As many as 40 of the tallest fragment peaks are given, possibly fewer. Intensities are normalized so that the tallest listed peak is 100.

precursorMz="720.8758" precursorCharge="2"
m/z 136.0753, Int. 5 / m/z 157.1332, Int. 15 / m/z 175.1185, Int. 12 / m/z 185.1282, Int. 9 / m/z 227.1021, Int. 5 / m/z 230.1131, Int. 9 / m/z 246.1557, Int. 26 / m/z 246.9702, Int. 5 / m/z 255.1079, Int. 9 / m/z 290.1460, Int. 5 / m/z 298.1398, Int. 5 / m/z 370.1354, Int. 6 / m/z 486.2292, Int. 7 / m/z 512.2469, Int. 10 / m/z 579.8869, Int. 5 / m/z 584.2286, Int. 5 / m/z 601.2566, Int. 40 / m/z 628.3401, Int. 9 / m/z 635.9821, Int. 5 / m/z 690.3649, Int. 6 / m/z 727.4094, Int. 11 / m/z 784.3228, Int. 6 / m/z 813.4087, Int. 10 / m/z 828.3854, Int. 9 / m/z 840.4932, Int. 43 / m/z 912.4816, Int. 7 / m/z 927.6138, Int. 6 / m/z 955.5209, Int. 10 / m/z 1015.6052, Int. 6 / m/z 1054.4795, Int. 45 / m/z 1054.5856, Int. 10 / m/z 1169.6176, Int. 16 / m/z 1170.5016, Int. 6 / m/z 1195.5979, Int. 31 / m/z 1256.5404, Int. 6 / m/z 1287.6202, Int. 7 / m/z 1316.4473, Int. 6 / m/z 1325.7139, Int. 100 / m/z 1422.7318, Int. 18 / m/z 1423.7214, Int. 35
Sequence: DRDVDIVVGPEAR (0.99)
Elemental formula: C60H101N19O22
Monoisotopic mass: 1439.7369 Da
Precursor error: +0.1 ppm
Explained intensity: 64%
Bond coverage: 10 of 12
Measured neutral mass: 1439.737 Da
Order not shown by the fragments: G9-E11
Matched peaks: 175.12 y1; 227.10 int. PE; 246.16 y2; 255.11 b2-NH3; 298.14 int. PEA; 370.14 b3-NH3; 486.23 b4; 512.25 y5-NH3; 584.23 b5-NH3; 601.26 b5; 628.34 y6; 727.41 y7; 813.41 b7; 840.49 y8; 912.48 b8; 955.52 y9; 1054.59 y10; 1169.62 y11; 1195.60 b11; 1325.71 y12

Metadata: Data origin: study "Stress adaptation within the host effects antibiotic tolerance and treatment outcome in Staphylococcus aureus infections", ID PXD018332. In terms of species, the sample is from Staphylococcus aureus. Conditions of this sample: extract: insoluble protein fraction, trypsin digest. Digestion enzyme: trypsin. Acquisition instrument: Q Exactive.